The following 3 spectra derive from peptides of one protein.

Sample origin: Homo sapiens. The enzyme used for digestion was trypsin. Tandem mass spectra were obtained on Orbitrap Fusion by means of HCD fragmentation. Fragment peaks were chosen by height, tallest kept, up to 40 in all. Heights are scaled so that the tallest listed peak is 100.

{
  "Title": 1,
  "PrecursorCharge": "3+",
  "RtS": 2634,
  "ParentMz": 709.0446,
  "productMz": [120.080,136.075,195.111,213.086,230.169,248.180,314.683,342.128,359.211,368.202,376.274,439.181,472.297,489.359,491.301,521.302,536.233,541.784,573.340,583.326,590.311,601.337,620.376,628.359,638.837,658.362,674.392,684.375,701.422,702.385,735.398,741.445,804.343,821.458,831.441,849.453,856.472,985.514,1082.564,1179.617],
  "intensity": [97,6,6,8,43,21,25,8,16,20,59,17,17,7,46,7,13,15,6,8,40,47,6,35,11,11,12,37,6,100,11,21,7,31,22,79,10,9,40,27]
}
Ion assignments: y1 376.274, y2 491.301, y3 628.359, y3²⁺ 314.683, y4 741.445, y5 856.472, y6 985.514, y7 1082.564, y7²⁺ 541.784, y8 1179.617, y8²⁺ 590.311, y9²⁺ 638.837, b1 359.211, b2 472.297, b3 601.337, b4 702.385, b5 849.453, b3-H2O 583.326, b4-H2O 684.375, b5-H2O 831.441, a3 573.340, a4 674.392, a5 821.458, PP internal 195.111, PED internal 342.128, PPED internal 439.181, PPPED internal 536.233, imm F 120.080, whole tag 230.169
Assignment: (+229.16)-ELETFPPPEDLHDK(+229.16)
Confidence: 99%

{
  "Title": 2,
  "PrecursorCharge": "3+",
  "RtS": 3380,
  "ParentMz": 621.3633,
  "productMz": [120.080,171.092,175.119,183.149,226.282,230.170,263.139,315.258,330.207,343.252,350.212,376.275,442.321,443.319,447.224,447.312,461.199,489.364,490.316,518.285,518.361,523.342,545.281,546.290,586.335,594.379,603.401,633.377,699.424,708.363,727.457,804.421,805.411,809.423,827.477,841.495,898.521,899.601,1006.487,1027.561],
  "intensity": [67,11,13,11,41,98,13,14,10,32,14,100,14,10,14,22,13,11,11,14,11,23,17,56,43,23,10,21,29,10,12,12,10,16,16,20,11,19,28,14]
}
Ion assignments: y1 376.275, y2 523.342, y3 594.379, b1 343.252, b3 586.335, b4 699.424, b5 827.477, b6 898.521, b7 1027.561, a1 315.258, imm F 120.080, whole tag 230.170
Assignment: (+229.16)-INELQAELQAFK(+229.16)
Confidence: 99%

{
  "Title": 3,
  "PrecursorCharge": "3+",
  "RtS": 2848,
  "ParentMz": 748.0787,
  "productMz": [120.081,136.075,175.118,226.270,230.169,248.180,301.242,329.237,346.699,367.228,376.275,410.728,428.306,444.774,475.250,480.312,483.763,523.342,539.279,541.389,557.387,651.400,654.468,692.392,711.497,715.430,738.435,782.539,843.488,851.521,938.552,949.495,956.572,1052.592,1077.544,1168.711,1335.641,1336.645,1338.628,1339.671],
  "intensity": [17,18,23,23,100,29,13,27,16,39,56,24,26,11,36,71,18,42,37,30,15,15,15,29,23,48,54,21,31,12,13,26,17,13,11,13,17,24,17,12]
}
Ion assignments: y1 376.275, y2 523.342, y3 651.400, y4 738.435, y5 851.521, y6 938.552, y7 1052.592, b1 367.228, b2 480.312, b4 692.392, b4²⁺ 346.699, b5²⁺ 410.728, b6 949.495, b6²⁺ 475.250, b7 1077.544, b7²⁺ 539.279, imm F 120.081, whole tag 230.169
Assignment: (+229.16)-HLPDQEQLNSLSQFK(+229.16)
Confidence: 99%

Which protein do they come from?
Protein diaphanous homolog 3 (DIAPH3, Q9NSV4).

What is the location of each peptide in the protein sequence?
INELQAELQAFK (537-548), HLPDQEQLNSLSQFK (760-774), ELETFPPPEDLHDK (935-948).

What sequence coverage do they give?
The covered part amounts to 41 of 1193 residues (3%).